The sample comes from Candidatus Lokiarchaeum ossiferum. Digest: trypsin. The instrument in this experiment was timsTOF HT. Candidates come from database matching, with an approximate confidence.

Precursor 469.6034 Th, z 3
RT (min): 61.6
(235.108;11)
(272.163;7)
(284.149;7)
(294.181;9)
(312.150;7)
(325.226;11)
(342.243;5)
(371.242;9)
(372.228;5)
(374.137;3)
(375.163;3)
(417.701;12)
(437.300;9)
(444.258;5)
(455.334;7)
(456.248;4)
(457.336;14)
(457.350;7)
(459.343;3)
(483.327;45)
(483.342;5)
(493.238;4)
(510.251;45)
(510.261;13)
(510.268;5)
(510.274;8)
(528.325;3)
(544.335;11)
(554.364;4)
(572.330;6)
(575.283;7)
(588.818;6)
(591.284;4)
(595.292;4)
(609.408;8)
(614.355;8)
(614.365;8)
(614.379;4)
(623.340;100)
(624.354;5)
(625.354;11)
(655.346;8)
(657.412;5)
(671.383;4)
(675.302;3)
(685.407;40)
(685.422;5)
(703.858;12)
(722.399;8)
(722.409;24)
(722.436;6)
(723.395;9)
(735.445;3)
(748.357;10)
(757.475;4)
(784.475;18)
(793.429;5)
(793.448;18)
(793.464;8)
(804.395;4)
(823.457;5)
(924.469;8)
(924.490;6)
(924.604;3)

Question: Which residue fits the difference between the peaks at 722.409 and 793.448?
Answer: A gap of 71.039 fits alanine (A), residue mass 71.037.

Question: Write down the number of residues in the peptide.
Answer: Residues: 13.

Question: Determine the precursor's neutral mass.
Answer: It comes to 1405.788 Da, via (m/z − 1.00728) × 3.

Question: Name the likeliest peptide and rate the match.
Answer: KGAIIMAVLSEFK [very high, 99%]

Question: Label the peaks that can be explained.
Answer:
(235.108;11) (unknown)
(272.163;7) (unknown)
(284.149;7) (unknown)
(294.181;9) (y(2))
(312.150;7) (unknown)
(325.226;11) (unknown)
(342.243;5) (unknown)
(371.242;9) (unknown)
(372.228;5) (unknown)
(374.137;3) (unknown)
(375.163;3) (unknown)
(417.701;12) (unknown)
(437.300;9) (unknown)
(444.258;5) (unknown)
(455.334;7) (a(5))
(456.248;4) (unknown)
(457.336;14) (unknown)
(457.350;7) (unknown)
(459.343;3) (unknown)
(483.327;45) (b(5))
(483.342;5) (unknown)
(493.238;4) (unknown)
(510.251;45) (y(4))
(510.261;13) (unknown)
(510.268;5) (unknown)
(510.274;8) (unknown)
(528.325;3) (unknown)
(544.335;11) (unknown)
(554.364;4) (unknown)
(572.330;6) (unknown)
(575.283;7) (unknown)
(588.818;6) (unknown)
(591.284;4) (unknown)
(595.292;4) (unknown)
(609.408;8) (unknown)
(614.355;8) (unknown)
(614.365;8) (b(6))
(614.379;4) (unknown)
(623.340;100) (y(5))
(624.354;5) (unknown)
(625.354;11) (unknown)
(655.346;8) (unknown)
(657.412;5) (a(7))
(671.383;4) (unknown)
(675.302;3) (unknown)
(685.407;40) (b(7))
(685.422;5) (unknown)
(703.858;12) (unknown)
(722.399;8) (unknown)
(722.409;24) (y(6))
(722.436;6) (unknown)
(723.395;9) (unknown)
(735.445;3) (unknown)
(748.357;10) (unknown)
(757.475;4) (unknown)
(784.475;18) (b(8))
(793.429;5) (unknown)
(793.448;18) (y(7))
(793.464;8) (unknown)
(804.395;4) (unknown)
(823.457;5) (unknown)
(924.469;8) (unknown)
(924.490;6) (y(8))
(924.604;3) (unknown)

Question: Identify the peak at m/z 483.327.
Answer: Identity of m/z 483.327: b(5) - the first 5 residues (KGAII), charge 1+.

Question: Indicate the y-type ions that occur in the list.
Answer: y2, y4, y5, y6, y7 and y8.